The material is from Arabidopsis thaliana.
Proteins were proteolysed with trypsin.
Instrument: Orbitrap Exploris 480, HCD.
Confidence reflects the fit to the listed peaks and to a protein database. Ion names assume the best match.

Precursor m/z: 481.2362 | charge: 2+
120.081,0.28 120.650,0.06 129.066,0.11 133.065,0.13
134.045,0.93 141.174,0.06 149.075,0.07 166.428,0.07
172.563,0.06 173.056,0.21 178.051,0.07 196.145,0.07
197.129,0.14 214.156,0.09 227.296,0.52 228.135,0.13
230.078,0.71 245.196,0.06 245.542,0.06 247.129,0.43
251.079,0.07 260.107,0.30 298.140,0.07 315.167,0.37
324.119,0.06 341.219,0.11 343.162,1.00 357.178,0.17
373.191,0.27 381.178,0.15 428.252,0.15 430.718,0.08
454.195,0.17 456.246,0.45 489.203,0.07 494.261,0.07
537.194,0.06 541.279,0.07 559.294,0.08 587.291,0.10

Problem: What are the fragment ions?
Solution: y1 at 134.05; b2 at 173.06; internal GGL at 228.14; b3 at 230.08; y2 at 247.13; internal MQ at 260.11; a4 at 315.17; internal GGLL at 341.22; b4 at 343.16; y3-H2O at 357.18; internal LMQ at 373.19; a5 at 428.25; b5 at 456.25; y4-NH3 at 489.20; a6 at 559.29; b6 at 587.29

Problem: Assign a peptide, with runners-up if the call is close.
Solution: DGGLLMQLD, probability 99%

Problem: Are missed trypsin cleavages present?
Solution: No, none.

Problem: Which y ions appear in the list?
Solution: y1 and y2.